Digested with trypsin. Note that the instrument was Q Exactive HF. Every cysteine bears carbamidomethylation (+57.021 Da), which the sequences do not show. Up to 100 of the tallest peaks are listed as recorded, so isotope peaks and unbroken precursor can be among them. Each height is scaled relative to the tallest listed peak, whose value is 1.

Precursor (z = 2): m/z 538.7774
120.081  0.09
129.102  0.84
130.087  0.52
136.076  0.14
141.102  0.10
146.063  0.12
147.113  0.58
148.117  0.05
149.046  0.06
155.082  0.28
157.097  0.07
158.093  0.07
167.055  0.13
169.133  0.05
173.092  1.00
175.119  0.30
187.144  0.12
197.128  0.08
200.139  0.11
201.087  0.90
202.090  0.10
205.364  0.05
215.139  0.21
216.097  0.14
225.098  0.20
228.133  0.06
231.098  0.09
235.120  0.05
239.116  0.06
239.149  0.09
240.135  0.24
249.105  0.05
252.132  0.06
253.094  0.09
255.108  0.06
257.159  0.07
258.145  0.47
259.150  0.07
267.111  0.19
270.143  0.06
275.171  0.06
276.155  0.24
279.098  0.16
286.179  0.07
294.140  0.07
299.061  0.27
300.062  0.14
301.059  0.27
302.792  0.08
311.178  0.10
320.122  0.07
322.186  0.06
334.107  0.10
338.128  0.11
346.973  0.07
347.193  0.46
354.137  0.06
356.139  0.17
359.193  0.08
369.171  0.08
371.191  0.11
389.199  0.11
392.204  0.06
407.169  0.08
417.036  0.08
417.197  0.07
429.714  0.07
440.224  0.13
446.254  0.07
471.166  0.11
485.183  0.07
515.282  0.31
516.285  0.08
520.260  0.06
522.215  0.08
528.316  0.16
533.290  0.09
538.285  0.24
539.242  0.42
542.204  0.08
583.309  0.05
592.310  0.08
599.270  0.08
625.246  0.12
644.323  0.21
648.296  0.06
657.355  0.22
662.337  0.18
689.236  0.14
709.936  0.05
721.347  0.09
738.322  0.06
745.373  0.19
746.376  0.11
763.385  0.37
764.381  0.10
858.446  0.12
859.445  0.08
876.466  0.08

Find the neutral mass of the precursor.
Evaluating 2 × (m/z − 1.00728) gives 1075.540 Da.

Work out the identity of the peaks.
147.11 y_1, 276.16 y_2, 347.19 y_3, 533.29 y_5, 662.34 y_6, 763.39 y_7, 876.47 y_8, 201.09 b_2, 129.10 y_1-18, 130.09 y_1-17, 258.15 y_2-18, 515.28 y_5-18, 644.32 y_6-18, 745.37 y_7-18, 173.09 a_2, 286.18 a_3, 187.14 int(LT-28), 197.13 int(LT-18), 215.14 int(LT), 231.10 int(TE), 417.20 int(TESV), 148.12 y_1 13C, 202.09 b_2 13C, 259.15 y_2-18 13C, 516.29 y_5-18 13C, 746.38 y_7-18 13C

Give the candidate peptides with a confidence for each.
AELTESVAEK [firm, 99%]
Probable co-eluting peptide: MSHEGM(ox)LQK (2+, m/z 538.75): 275.17 y_2, 356.14 b_3, 485.18 b_4, 542.20 b_5, 592.31 y_5, 689.24 b_6